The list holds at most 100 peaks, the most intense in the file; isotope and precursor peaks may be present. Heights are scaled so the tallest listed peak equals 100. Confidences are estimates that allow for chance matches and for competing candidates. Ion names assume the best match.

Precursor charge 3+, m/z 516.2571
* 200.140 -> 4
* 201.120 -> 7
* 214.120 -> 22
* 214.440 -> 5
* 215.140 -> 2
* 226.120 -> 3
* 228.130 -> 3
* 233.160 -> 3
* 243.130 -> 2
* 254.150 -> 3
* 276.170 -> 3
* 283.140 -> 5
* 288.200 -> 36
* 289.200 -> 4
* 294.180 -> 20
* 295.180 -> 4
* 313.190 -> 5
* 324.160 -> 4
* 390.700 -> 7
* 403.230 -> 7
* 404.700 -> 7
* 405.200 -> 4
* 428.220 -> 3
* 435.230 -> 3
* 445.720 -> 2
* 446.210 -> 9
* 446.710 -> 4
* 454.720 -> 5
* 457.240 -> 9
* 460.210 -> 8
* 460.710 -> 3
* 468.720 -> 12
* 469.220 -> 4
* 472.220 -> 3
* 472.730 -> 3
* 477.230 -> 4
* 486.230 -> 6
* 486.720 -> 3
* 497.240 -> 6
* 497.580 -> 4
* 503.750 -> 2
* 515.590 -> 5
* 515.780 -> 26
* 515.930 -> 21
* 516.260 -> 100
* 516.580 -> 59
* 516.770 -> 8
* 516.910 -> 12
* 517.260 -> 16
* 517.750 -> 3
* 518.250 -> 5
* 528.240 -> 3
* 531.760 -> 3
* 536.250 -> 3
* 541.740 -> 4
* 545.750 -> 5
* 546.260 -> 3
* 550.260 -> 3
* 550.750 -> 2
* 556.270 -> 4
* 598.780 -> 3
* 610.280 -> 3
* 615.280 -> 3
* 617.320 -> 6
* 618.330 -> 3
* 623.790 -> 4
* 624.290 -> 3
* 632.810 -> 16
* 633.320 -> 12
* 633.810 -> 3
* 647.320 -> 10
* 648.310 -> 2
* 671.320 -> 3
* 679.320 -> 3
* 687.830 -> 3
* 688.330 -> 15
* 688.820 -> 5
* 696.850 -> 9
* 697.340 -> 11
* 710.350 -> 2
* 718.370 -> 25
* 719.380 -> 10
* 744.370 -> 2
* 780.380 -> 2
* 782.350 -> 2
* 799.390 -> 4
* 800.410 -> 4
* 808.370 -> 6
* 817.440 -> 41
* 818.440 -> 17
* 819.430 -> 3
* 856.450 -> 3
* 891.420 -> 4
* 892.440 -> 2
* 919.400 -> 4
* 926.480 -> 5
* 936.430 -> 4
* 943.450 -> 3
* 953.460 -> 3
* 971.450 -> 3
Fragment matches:
y2-H2O	276.170
b3	283.140
y2	294.180
y2 13C	295.180
int. GVRD	428.220
y3	457.240
b9-NH3²⁺	468.720
b9-NH3²⁺ 13C	469.220
b9²⁺	477.230
b10²⁺	545.750
y8-NH3²⁺	546.260
y10²⁺	632.810
y11-H2O²⁺	687.830
y11-NH3²⁺	688.330
y11²⁺	696.850
b7	710.350
b9-NH3	936.430
b9	953.460
ID: GPQGVRDWGHYFK
How sure: 98%
Modified residues: none
Molecular formula: C72H99N21O18
Calculated monoisotopic mass: 1545.7477 Da
Share of listed intensity explained: 15%
Protein: Keratin, type I cytoskeletal 18 (Krt18, Q5BJY9)
Protein positions: 112-124
Taxon: Rattus norvegicus
Order not fixed by the main ion series: G1-P2, G4-D7, W8-G9, F12-K13

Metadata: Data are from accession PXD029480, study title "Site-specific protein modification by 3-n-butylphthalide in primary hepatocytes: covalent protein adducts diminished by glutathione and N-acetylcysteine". The sample was obtained from Rattus norvegicus. The study compares the hepatotoxicity of 3-n-butylphthalide and its major metabolites in primary human and rat hepatocytes, and maps covalent protein adducts formed by the reactive metabolite 3-OH-NBP. It also tests whether glutathione or N-acetylcysteine reduces these adducts. The single deposited run appears to be a control sample from rat hepatocytes. Digested with trypsin. Instrument of acquisition: Q Exactive HF-X.